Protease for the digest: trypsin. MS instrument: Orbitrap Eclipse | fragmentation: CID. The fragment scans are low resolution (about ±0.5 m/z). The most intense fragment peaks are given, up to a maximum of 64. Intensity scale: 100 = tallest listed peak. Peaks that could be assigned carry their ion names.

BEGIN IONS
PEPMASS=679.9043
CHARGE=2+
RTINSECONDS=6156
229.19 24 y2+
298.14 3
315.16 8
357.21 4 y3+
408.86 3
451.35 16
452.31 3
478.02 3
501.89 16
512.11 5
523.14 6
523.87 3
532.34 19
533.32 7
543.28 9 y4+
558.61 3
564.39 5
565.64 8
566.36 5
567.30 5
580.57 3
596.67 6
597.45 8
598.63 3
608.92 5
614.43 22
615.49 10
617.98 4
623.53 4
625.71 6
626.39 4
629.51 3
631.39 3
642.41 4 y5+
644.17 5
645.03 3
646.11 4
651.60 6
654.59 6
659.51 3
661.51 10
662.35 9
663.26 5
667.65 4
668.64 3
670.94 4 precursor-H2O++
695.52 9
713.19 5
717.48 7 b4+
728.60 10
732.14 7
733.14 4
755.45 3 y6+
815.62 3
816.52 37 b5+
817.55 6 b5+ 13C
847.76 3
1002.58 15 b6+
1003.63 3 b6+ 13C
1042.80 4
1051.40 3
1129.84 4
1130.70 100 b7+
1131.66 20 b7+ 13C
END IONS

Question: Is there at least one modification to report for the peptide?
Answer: Yes, report a TMTpro tag on the N-terminus.

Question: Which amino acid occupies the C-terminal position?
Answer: L/I, that is, leucine or isoleucine.

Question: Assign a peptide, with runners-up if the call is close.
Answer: [+304.2071]-LEGLVWQPL
How sure: 99%

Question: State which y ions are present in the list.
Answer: y2, y3, y4, y5 and y6.